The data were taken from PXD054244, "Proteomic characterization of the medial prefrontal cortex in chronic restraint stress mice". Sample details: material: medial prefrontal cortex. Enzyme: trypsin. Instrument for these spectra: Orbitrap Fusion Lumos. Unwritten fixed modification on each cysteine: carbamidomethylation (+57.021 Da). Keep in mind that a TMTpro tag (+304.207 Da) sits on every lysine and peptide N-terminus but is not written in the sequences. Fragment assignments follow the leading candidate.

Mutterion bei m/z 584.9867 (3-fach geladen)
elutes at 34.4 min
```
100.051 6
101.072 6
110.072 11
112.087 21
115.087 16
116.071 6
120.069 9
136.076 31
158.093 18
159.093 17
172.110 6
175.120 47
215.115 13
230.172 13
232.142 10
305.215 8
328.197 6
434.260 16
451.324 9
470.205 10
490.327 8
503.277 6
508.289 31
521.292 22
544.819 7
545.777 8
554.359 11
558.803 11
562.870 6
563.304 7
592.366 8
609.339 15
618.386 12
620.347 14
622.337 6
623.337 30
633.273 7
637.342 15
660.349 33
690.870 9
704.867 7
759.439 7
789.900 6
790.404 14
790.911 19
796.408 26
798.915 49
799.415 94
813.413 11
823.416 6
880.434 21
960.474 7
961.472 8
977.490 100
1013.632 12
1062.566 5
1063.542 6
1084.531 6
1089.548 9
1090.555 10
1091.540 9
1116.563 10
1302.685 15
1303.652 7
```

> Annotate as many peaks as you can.
112.087 [imm. R-17], 136.076 [imm. Y], 158.093 [y1-17], 159.093 [imm. W], 175.120 [y1], 215.115 [y2-17], 232.142 [y2], 305.215 [intact tag], 328.197 [y3-17], 434.260 [b1], 470.205 [int. PGWE], 503.277 [b2-18], 508.289 [y4], 521.292 [b2], 592.366 [a3], 623.337 [b8^2+], 633.273 [int. PGWEY], 660.349 [y11^2+], 704.867 [b9^2+], 759.439 [b4-17], 823.416 [y6], 880.434 [y7], 977.490 [y8], 1116.563 [y9-17]

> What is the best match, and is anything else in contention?
ESVRPGWEYLGR - very high, 99%

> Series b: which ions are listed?
b1, b2, b8 and b9.

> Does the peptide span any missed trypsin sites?
No missed sites.